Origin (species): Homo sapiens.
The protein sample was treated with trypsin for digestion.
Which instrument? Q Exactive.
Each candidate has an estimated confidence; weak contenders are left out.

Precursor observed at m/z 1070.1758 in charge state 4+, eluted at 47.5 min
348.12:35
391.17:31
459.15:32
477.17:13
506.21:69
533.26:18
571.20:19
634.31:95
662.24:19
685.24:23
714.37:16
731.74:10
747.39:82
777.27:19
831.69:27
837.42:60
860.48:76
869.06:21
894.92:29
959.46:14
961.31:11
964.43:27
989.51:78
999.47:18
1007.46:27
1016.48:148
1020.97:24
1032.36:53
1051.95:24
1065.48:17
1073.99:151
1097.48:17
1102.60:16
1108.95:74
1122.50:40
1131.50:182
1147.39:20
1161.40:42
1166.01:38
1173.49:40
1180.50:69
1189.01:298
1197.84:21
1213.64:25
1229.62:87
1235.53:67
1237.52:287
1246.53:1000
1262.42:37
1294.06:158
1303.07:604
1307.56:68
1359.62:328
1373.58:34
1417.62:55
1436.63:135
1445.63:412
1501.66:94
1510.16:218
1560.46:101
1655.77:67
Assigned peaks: 506.21 is y4+, 634.31 is y5+ +K, 747.39 is y6+ +I, 860.48 is y7+ +L, 989.51 is y8+ +E, 1102.60 is y9+ +L, 837.42 is y14++, 894.92 is y15++ +D, 959.46 is y16++ +E, 1016.48 is y17++ +N, 1073.99 is y18++ +D, 1131.50 is y19++ +D, 1189.01 is y20++ +D, 1246.53 is y21++ +D, 1303.07 is y22++ +L, 869.06 is y22+++, 1359.62 is y23++ +L, 1445.63 is y25++ +GD, 1510.16 is y26++ +E, 348.12 is b3+ +MES, 477.17 is b4+ +E, 662.24 is b7+ +GGA, 777.27 is b8+ +D, 1560.46 is b15+, 1213.64 is y10-NH3+, 1007.46 is y17-H2O++, 1065.48 is y18-NH3++, 1122.50 is y19-H2O++, 1180.50 is y20-NH3++, 1237.52 is y21-H2O++, 1294.06 is y22-H2O++, 1436.63 is y25-H2O++, 1501.66 is y26-NH3++, 961.31 is b10-H3PO4+, 1032.36 is b11-H3PO4+, 1161.40 is b12-H3PO4+
Assignment: MESEGGADDS[Phospho]AEEGDLLDDDDNEDRGDDQLELIKDDEK
Chance of being right: 99%
Chemical formula: C165H258N45O84PS | Calculated mass: 4276.6758 Da | Precursor mass error: -0.4 ppm | Explained intensity: 85% | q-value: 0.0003 | Organism: Homo sapiens | Observed mass: 4276.674 Da